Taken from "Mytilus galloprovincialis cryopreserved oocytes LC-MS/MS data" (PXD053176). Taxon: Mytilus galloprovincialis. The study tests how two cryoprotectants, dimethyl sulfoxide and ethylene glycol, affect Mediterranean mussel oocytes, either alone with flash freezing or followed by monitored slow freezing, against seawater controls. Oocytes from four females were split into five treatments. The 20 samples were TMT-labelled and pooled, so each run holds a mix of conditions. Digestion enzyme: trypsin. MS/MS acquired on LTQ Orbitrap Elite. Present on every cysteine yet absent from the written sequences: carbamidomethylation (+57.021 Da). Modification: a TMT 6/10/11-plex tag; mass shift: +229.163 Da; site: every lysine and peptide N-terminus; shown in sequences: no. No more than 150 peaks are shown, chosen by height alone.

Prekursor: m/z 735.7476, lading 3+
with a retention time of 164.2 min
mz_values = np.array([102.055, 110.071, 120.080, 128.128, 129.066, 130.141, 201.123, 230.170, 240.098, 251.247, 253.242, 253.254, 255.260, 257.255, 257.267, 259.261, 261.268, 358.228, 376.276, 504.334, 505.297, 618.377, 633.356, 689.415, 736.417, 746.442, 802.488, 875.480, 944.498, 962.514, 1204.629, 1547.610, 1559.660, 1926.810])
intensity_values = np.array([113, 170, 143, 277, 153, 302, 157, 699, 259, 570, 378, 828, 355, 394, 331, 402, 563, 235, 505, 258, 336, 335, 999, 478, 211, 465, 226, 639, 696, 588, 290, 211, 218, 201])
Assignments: 102.06 [imm E], 120.08 [imm F], 128.13 [reporter ion], 130.14 [reporter ion], 201.12 [int. SL], 230.17 [tag ion], 358.23 [b1], 376.28 [y1], 504.33 [y2], 505.30 [b2], 618.38 [y3], 633.36 [b3], 689.42 [y4], 746.44 [b4], 875.48 [b5], 944.50 [b6-H2O], 962.51 [b6]
Best candidate: QFQLESLEQALANQK (confidence 0.99)
Modifications: only the fixed ones | Calculated mass: 2204.2207 Da | Matched intensity: 56% | From protein: Golgin subfamily B member 1 (MGAL_10B058728, A0A8B6E9G2) | Taxon: Mytilus galloprovincialis | Precursor neutral mass: 2204.221 Da | Order taken from the database: L7-L11